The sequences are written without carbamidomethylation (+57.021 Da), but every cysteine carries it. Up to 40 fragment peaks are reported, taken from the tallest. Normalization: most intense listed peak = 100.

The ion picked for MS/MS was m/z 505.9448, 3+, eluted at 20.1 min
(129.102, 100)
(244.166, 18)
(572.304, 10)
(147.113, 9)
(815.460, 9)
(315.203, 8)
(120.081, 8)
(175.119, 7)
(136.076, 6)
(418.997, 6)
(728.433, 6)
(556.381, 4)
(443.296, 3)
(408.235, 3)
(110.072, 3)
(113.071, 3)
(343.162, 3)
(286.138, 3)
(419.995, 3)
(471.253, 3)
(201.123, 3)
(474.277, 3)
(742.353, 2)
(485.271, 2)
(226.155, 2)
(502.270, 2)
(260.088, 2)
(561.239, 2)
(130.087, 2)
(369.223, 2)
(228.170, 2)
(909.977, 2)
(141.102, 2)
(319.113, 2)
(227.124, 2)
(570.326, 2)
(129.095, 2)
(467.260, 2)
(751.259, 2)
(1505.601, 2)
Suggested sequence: VKGDLGMSGDLKAPK
Assignment confidence: secure, 99%
Modified residues: none; Chemical formula: C65H114N18O21S; Precursor error: -0.1 ppm; Share of listed intensity explained: 70%; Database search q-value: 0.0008; From protein: LOW QUALITY PROTEIN: neuroblast differentiation-associated protein AHNAK (LOC106604153, A0ABM3ERU9); Organism: Salmo salar
Assignments: {"y1-18": 129.102, "y1-17": 130.087, "y1": 147.113, "y2-18": 226.155, "b2": 228.170, "y2": 244.166, "internal SGD": 260.088, "internal GDL": 286.138, "y3": 315.203, "internal GDLG": 343.162, "y8^2+": 408.235, "y4": 443.296, "y10^2+": 502.270, "y5": 556.381, "b6": 570.326, "y7": 728.433, "y8": 815.460}

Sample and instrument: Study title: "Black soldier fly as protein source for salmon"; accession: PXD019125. Derived from Salmo salar. The study tested how diets with graded levels of black soldier fly larvae meal or paste, replacing part of the protein of a fishmeal and plant protein control diet, affect gut health, immune response and the skin mucus proteome of pre-smolt Atlantic salmon. Seven diets (two controls, three larvae meal levels, two larvae paste levels) were fed to triplicate tanks for seven weeks, and skin mucus from three fish per diet was analysed by label-free proteomics. Conditions of this sample: material: skin mucus; time: 7 weeks of feeding. Enzyme: trypsin. Acquisition details: instrument Q Exactive, fragmentation HCD.